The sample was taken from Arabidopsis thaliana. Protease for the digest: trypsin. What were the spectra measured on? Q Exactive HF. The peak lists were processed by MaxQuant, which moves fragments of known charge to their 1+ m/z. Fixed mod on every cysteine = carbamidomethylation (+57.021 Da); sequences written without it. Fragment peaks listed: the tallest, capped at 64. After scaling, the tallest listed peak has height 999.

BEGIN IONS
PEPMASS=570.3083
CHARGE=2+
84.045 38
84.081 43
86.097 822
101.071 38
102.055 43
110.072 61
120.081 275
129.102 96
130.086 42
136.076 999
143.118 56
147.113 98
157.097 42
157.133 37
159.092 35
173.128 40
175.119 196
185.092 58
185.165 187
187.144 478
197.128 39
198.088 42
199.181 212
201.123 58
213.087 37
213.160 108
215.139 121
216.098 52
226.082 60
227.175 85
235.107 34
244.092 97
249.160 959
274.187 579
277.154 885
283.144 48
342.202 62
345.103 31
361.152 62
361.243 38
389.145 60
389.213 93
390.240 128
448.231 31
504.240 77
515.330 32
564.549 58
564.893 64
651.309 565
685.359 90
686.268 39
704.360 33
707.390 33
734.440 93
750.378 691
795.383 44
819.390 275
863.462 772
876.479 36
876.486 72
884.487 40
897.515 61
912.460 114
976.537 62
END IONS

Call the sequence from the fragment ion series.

For the precursor at m/z 570.3083 in charge state 2+, the neutral mass is 1138.602 Da.

y ladder from the C-terminus, baseline water + proton = 19.018:
y1 175.119: +156.101 = R
y2 274.187: +99.068 = V
y3 389.213: +115.026 = D
y4 504.240: +115.027 = D
y5 651.309: +147.069 = F
y6 750.378: +99.069 = V
y7 863.462: +113.084 = L/I
y8 976.537: +113.075 = L/I
From the end of the y ladder to the whole peptide (MH+): 163.07 = Y

Reading from the N-terminal end, the b series starts at a proton (1.007):
b2 277.154: +276.147 = a gap that fits L/I + Y (order open)
b3 390.240: +113.086 = L/I

Matched peptide: YLIVFDDVR. Calculated mass: 1138.602 Da. The masses do not tell L from I, so that choice is not read from the ladders.

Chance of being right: 99%
Peaks accounted for: imm L/I = 86.097 | imm F = 120.081 | imm Y = 136.076 | y1 = 175.119 | int(IV-28) = 185.165 | int(LI-28) = 199.181 | int(IV) = 213.160 | int(LI) = 227.175 | a2 = 249.160 | y2 = 274.187 | b2 = 277.154 | y3 = 389.213 | b3 = 390.240 | y4 = 504.240 | y5 = 651.309 | y6 = 750.378 | y7 = 863.462 | y8 = 976.537